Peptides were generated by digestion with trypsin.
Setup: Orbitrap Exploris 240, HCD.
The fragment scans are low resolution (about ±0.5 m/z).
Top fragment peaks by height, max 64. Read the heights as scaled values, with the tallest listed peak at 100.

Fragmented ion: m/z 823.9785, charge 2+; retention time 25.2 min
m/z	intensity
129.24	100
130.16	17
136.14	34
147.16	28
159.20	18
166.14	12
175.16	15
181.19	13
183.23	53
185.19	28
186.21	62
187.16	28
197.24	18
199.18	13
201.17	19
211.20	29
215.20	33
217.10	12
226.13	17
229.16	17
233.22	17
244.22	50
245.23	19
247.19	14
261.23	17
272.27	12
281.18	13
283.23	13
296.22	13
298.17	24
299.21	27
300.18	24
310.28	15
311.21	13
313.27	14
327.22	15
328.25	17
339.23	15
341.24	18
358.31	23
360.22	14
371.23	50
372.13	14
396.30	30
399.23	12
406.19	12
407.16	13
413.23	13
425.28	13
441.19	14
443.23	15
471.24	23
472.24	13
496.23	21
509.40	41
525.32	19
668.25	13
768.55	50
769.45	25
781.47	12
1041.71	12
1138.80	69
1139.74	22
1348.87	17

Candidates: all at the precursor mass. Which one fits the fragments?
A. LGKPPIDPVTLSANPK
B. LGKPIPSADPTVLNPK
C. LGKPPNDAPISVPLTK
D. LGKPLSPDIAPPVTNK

LGKPIPSADPTVLNPK (B). b and y ions with a match: 8 for A, 11 for B, 4 for C and 7 for D.

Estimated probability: 99%
Ions assigned: y(1)-H2O at 129.24; y(11) at 1138.80; y(2) at 244.22; y(7) at 768.55; b(5) at 509.40; b(4) at 396.30; y(1) at 147.16; b(3) at 299.21; y(7) isotope at 769.45; y(3) at 358.31; y(4) at 471.24; y(11) isotope at 1139.74; y(3)-NH3 at 341.24; y(2)-H2O at 226.13; y(13) at 1348.87; b(3)-H2O at 281.18; y(10) at 1041.71